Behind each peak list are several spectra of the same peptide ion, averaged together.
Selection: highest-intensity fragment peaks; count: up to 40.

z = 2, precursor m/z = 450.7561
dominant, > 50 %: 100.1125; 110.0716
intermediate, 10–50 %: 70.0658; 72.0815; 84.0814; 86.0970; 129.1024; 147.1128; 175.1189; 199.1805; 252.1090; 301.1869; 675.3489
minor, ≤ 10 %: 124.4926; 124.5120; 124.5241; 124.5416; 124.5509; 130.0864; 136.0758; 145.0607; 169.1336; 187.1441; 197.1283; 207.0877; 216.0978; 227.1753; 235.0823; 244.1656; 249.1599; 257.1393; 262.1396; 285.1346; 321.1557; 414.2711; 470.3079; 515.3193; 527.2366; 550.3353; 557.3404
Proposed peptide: HNVVIYR
Confidence: 98%
Could also be: nothing close
Formula: C41H65N13O10; Monoisotopic mass: 899.4977 Da; Bond coverage: 3 of 6; Source protein: Bifunctional protein TrpGD (trpGD, P00904); Order not fixed by the main ion series: H1-N2, V4-Y6
Explained peaks:
110.0716: immonium H
86.0970: immonium L/I
175.1189: y1
72.0815: immonium V
252.1090: b2
321.1557: y2-NH3
136.0758: immonium Y
550.3353: y4
235.0823: b2-NH3

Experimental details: The sample under study is from Escherichia coli. For these spectra the fragmentation method was HCD.